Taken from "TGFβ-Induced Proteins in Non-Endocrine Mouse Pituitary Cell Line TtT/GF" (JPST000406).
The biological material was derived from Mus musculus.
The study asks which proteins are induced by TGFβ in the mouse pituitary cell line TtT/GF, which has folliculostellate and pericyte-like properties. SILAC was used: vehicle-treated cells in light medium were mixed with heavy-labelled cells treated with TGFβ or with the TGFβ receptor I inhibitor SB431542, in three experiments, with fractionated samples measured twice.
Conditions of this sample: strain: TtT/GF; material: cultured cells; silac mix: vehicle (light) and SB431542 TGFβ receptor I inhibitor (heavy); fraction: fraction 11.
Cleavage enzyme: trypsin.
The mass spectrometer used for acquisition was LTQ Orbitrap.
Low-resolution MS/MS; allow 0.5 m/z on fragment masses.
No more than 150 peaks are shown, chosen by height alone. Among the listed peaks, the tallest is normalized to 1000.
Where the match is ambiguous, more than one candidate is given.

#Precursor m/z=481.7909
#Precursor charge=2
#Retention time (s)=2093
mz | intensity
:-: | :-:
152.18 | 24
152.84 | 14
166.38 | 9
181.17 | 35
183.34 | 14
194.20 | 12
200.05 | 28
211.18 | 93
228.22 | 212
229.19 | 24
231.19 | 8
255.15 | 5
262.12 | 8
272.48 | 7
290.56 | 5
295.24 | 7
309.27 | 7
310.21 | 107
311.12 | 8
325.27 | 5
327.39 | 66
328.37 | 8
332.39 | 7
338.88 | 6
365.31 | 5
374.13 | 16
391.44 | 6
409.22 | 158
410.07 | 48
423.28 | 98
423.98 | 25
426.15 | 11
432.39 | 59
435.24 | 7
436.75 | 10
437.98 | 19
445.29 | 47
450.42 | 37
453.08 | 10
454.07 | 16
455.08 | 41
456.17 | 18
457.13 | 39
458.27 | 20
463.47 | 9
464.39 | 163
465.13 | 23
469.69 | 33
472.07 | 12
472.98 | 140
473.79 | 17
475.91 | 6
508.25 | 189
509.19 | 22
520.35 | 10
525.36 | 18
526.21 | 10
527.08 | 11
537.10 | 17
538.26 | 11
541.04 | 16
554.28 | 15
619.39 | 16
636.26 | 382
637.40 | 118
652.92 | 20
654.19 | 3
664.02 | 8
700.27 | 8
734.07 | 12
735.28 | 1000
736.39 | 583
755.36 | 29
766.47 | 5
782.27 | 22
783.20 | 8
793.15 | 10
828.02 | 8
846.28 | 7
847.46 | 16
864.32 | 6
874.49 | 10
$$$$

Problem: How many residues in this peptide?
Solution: A total of 8 residues.

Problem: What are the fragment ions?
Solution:
181.17 → y1
409.22 → y3
508.25 → y4
636.26 → y5
735.28 → y6
432.39 → y7^2
228.22 → b2
455.08 → b4
782.27 → b7
423.28 → y7-H2O^2
211.18 → b2-NH3
200.05 → a2
310.21 → y2 or b3-NH3
472.98 → precursor-H2O^2
410.07 → y3 isotope
509.19 → y4 isotope
637.40 → y5 isotope
736.39 → y6 isotope
783.20 → b7 isotope

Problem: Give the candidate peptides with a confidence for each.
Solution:
#1 VQVQVVER[+6.0201] (0.99)

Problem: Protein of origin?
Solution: Flotillin-1 (Flot1, O08917), residues 254 to 261.

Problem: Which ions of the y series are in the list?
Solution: y1, y3, y4, y5, y6 and y7.

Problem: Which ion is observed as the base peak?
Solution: The identity of the m/z 735.28 peak is y6: the last 6 residues (VQVVER), charge 1+.